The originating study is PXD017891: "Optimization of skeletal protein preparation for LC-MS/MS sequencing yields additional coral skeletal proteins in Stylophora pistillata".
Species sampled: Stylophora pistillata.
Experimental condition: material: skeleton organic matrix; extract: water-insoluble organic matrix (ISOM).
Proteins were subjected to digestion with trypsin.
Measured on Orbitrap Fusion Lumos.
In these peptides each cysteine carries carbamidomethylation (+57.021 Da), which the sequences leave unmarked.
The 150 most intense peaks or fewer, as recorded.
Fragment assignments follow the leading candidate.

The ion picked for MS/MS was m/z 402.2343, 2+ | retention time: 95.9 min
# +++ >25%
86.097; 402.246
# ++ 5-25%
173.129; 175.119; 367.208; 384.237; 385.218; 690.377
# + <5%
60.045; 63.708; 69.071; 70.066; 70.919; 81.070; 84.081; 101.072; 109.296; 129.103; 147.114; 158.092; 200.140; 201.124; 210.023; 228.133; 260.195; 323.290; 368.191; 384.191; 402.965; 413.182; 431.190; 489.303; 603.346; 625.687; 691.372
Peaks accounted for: 147.11 is y1, 260.20 is y2, 489.30 is y4, 603.35 is y5, 690.38 is y6, 201.12 is b2, 129.10 is y1-H2O, 173.13 is a2, 431.19 is internal SNTQ, 60.05 is imm S, 84.08 is imm K-NH3, 86.10 is imm L/I, 101.07 is imm Q
Peptide: ISNTQLK - 98%
Precursor error: -1.0 ppm
Bonds covered: 5 of 6
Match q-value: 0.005
Protein: carbonic anhydrase (CA2, C0IX24)